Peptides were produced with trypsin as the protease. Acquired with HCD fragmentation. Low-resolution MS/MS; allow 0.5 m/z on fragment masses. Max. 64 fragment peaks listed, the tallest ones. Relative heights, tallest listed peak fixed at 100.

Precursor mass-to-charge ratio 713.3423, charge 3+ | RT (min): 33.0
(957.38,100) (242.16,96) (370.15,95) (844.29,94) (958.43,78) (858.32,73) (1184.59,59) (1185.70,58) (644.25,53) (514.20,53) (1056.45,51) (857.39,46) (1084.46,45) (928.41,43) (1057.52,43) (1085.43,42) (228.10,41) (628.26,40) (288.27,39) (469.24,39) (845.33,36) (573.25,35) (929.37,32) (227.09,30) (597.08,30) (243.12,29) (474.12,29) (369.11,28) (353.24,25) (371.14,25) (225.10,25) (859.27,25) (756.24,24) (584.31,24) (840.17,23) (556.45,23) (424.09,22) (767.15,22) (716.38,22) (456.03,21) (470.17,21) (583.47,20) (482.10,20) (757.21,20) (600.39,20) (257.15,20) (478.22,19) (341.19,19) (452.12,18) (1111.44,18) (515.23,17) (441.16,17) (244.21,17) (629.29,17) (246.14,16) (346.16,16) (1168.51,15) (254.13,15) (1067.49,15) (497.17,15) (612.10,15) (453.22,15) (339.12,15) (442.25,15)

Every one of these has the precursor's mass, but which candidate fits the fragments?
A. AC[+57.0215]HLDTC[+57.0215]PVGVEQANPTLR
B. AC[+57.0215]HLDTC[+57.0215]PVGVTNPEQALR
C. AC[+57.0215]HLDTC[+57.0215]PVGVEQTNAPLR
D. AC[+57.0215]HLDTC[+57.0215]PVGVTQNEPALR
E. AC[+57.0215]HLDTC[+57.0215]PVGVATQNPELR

E, AC[+57.0215]HLDTC[+57.0215]PVGVATQNPELR. The number of matched b and y ions is 12 for A, 12 for B, 12 for C, 12 for D and 15 for E.

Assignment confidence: very strong
Peak labels:
- 288.27: y2
- 514.20: y4
- 628.26: y5
- 857.39: y7
- 928.41: y8
- 1084.46: y10
- 369.11: b3
- 482.10: b4
- 597.08: b5
- 858.32: b7
- 478.22: b8(2+)
- 1111.44: b10
- 556.45: b10(2+)
- 497.17: y4-NH3
- 1067.49: y10-NH3
- 756.24: y6 or b14(2+)
- 515.23: y4 iso1
- 629.29: y5 iso1
- 859.27: b7 iso1
- 929.37: y8 iso1